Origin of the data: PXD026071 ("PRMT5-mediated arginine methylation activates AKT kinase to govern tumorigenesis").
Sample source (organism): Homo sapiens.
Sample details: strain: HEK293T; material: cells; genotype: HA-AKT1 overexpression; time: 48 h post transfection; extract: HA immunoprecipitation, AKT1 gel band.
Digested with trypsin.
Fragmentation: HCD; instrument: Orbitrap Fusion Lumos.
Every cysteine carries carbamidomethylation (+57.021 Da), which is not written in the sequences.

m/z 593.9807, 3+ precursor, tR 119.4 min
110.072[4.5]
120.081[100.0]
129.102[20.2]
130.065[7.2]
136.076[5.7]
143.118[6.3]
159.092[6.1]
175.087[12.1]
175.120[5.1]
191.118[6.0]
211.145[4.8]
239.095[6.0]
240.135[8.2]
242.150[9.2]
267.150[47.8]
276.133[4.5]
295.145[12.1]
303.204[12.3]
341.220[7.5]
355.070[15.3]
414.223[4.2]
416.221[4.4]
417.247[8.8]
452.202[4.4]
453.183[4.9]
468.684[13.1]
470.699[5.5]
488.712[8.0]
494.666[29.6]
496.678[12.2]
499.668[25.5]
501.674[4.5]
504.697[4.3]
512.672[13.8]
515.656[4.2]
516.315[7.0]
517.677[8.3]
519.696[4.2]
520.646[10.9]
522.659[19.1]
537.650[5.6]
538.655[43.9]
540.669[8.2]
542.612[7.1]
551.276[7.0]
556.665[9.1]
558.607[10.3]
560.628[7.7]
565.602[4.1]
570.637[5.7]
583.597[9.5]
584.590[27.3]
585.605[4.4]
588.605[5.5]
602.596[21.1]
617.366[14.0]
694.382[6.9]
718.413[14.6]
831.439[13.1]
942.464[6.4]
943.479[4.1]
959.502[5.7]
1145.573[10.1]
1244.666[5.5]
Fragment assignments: y2 +K[Formyl]K at 303.204; y5 +VYE at 694.382; y6 +H at 831.439; y6^2+ at 416.221; y7 +Q at 959.502; y8 +W at 1145.573; y9 +V at 1244.666; b2 +FF at 295.145; y1-H2O at 129.102; y7-NH3 at 942.464; a2 at 267.150; int. AGI at 242.150; int. FAG at 276.133; int. AGIV at 341.220; int. VWQH at 551.276; H immonium at 110.072; F immonium at 120.081; Y immonium at 136.076; W immonium at 159.092
Best candidate: FFAGIVWQHVYEK[Formyl]K
Estimated confidence: 0.75
Alternative assignments: none of these [0.25]
Precursor neutral mass: 1778.920 Da